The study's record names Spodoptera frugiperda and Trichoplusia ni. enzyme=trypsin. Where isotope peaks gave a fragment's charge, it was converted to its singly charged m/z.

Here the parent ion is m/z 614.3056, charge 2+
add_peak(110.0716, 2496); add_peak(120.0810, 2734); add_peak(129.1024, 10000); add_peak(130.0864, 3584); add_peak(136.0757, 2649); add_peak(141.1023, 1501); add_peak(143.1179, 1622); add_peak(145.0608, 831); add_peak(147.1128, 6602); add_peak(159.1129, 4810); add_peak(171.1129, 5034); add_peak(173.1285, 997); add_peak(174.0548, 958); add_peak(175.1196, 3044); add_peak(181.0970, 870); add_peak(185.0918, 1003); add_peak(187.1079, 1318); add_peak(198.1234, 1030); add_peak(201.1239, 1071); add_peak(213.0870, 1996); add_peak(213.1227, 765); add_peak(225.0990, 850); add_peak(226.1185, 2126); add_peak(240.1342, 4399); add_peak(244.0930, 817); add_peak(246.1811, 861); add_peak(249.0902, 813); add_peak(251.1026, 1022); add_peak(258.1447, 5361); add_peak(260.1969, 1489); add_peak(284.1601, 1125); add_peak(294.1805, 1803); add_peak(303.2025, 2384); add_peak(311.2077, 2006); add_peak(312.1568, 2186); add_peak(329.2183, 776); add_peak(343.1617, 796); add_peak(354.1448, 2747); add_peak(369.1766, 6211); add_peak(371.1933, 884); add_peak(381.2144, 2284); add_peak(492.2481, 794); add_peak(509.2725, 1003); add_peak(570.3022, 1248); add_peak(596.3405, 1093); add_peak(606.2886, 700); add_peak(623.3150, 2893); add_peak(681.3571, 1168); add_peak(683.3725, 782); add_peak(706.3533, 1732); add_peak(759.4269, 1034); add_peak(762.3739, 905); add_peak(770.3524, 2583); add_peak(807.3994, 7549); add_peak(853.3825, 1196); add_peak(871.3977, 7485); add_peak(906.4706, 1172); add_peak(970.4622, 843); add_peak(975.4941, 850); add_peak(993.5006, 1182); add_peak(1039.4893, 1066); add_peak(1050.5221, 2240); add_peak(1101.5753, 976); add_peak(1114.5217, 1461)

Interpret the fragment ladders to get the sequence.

The precursor has m/z 614.3056 and charge 2+, which gives a neutral mass of 1226.597 Da.

y series | from C-terminus | start H2O + H+ (19.018):
y1 147.1128: +128.0950 = K
y2 294.1805: +147.0677 = F
y3 381.2144: +87.0339 = S
y4 509.2725: +128.0581 = Q
y5 623.3150: +114.0425 = N
y6 770.3524: +147.0374 = M(+15.99)
y7 871.3977: +101.0453 = T
y8 970.4622: +99.0645 = V
y10 1114.5217: +144.0595 = possibly G + S (order not shown)
Beyond the last y ion, up to the whole peptide (MH+): 113.08 = L/I

b ladder from the N-terminus, baseline proton = 1.007:
b2 171.1129: +170.1056 = possibly A + V, or G + L/I (order not shown)
b3 258.1447: +87.0318 = S

From b 171.1129, y 1114.5217 and the neutral mass: 57.02 = G

The peptide matched here is LGSVTM[+15.9949]NQSFK; its mass is calculated as 1226.597 Da. Note that the steps do not separate L from I.

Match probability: 0.99
Annotated peaks:
120.08	imm. F
129.10	y1-18
130.09	y1-17
143.12	a2
145.06	int GS
147.11	y1
159.11	int SV-28
171.11	b2
173.13	int VT-28
187.11	int SV
201.12	int VT
240.13	b3-18
249.09	int TM[+15.9949]
258.14	b3
294.18	y2
381.21	y3
492.25	y4-17
509.27	y4
606.29	y5-17
623.32	y5
706.35	y6-64
770.35	y6
807.40	y7-64
853.38	y7-18
871.40	y7
906.47	y8-64
970.46	y8
993.50	y9-64
1039.49	y9-18
1050.52	y10-64
1114.52	y10